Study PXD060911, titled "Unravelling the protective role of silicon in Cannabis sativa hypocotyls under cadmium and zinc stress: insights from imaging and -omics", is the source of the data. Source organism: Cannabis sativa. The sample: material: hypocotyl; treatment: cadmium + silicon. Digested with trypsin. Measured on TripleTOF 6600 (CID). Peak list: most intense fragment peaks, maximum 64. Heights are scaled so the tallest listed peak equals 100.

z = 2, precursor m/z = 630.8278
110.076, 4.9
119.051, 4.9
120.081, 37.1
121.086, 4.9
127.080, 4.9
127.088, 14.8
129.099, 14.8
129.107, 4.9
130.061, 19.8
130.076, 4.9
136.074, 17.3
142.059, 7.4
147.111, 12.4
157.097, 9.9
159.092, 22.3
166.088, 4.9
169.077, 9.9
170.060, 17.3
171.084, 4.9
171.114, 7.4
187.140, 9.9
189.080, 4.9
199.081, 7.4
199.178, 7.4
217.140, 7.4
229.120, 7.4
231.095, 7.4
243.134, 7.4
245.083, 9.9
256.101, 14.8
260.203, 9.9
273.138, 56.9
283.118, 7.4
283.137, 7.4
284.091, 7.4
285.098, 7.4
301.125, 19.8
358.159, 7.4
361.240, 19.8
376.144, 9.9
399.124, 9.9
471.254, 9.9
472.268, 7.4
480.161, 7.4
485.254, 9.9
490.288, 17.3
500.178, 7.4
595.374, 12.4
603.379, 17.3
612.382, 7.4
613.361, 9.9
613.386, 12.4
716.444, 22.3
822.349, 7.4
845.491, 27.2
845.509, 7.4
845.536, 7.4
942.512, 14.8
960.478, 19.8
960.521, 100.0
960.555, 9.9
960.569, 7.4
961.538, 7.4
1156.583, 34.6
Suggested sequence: NWDEILETLK (prob. 99%)
PTMs: none; Order not fixed by the main ion series: N1-W2, T8-L9
Identified fragments:
- 147.111: y1
- 159.092: imm W
- 231.095: int(ET)
- 273.138: a2
- 283.118: b2-H2O
- 301.125: b2
- 358.159: int(DEI)
- 361.240: y3
- 399.124: b3-NH3
- 472.268: y4-H2O
- 485.254: int(EILE)
- 490.288: y4
- 603.379: y5
- 716.444: y6
- 845.491: y7
- 942.512: y8-H2O
- 960.521: y8